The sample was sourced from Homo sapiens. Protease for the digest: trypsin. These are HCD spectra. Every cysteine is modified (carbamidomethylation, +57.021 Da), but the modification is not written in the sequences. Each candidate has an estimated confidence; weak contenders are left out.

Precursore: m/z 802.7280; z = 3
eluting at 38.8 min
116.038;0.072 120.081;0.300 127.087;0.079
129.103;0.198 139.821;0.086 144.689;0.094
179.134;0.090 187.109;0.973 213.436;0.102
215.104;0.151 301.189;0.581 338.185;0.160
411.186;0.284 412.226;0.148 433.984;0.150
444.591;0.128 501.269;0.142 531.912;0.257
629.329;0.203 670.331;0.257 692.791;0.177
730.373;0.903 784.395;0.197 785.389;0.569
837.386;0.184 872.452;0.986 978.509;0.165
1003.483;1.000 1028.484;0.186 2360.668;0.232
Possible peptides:
- DVFNEKPSKEEVMAATQAEGPK as its M+1 isotope, probable, 85%
- DVFN[Deamidated]EKPSKEEVMAATQAEGPK, unlikely, 5%
A deamidated peptide is hard to tell from a heavier isotope of the unmodified one.
PTMs: none
Monoisotopic mass: 2404.1580 Da
Bonds covered: 6 of 21
Protein: Peptidylprolyl isomerase domain and WD repeat-containing protein 1 (PPWD1, Q96BP3)
Position in protein: 467-488
Precursor neutral mass: 2405.162 Da (M+1 peak)
Residues the ladder does not order: D1-V2, F3-M13, A18-E19, G20-K22
Matched peaks under the best match:
m/z 120.081: imm. F
m/z 129.103: y1-H2O
m/z 187.109: a2
m/z 215.104: b2
m/z 301.189: y3
m/z 412.226: y4-H2O
m/z 501.269: y5
m/z 629.329: y6
m/z 730.373: y7
m/z 872.452: y9